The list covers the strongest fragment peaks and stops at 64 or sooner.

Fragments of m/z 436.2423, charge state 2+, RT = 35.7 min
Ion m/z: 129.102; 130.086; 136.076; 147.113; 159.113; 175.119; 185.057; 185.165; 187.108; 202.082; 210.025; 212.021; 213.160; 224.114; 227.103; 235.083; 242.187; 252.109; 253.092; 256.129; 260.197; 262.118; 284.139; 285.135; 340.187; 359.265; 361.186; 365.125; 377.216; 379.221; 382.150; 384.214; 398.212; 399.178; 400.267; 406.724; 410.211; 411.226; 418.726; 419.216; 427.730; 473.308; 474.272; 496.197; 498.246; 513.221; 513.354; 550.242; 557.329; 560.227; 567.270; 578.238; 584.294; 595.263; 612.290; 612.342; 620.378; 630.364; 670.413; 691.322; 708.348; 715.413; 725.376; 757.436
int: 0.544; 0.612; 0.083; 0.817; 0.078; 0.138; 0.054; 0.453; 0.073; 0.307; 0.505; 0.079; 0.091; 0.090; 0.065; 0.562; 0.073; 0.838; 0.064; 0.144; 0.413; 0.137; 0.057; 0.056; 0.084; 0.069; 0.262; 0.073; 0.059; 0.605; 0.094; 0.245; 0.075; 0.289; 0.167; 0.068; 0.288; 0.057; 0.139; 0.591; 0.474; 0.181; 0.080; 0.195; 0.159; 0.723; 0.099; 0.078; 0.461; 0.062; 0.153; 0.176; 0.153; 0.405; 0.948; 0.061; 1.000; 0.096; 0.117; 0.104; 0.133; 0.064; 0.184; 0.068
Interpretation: NHFNVLK
Probability correct: 0.99
Modifications: none
Formula: C40H62N12O10
Mass error: -1.3 ppm
Bonds covered: 6 of 6
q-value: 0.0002
Taxon: Dehalococcoides mccartyi
Measured neutral mass: 870.470 Da
Order taken from the database: none
Annotation: 147.113: y1, 260.197: y2, 359.265: y3, 473.308: y4, 620.378: y5, 757.436: y6, 379.221: y6^2, 252.109: b2, 399.178: b3, 513.221: b4, 612.290: b5, 725.376: b6, 129.102: y1-H2O, 130.086: y1-NH3, 242.187: y2-H2O, 235.083: b2-NH3, 382.150: b3-NH3, 496.197: b4-NH3, 595.263: b5-NH3, 708.348: b6-NH3, 224.114: a2, 584.294: a5, 427.730: parent-NH3^2, 185.165: int(VL-CO), 213.160: int(VL), 262.118: int(FN), 285.135: int(HF), 361.186: int(FNV), 474.272: int(FNVL), 498.246: int(HFNV)

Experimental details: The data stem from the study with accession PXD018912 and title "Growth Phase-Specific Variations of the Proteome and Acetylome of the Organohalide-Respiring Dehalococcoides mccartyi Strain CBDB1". The biological source of the sample is Dehalococcoides mccartyi CBDB1. Sample details: strain: CBDB1; material: cells; medium: carbonate-buffered synthetic medium with acetate, hydrogen and 1,2,3-trichlorobenzene. The proteins had been digested by trypsin.